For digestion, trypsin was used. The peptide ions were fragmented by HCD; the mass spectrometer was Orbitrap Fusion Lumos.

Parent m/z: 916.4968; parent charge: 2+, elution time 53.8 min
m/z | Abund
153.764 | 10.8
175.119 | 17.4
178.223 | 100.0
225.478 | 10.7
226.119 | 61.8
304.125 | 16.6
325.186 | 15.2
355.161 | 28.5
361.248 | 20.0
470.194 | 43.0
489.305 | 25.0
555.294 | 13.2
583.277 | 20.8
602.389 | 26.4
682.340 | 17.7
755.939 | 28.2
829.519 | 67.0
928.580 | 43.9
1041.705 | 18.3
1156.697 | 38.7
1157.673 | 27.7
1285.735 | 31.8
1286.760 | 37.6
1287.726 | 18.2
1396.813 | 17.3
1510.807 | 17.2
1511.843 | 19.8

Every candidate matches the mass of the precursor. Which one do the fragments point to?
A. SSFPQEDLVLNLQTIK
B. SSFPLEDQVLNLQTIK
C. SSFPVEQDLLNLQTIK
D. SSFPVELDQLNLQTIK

A
Matched fragment ions of the b and y series: 8 for A, 6 for B, 5 for C and 5 for D.

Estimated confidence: 0.99
Assigned peaks: y7 (829.519); y8 (928.580); y10 (1156.697); y11 (1285.735); int(PQE) (355.161); y13^2 (755.939); y5 (602.389); y4 (489.305); int(PQEDL) (583.277); y3 (361.248); int(PQEDLV) (682.340); b3-H2O (304.125)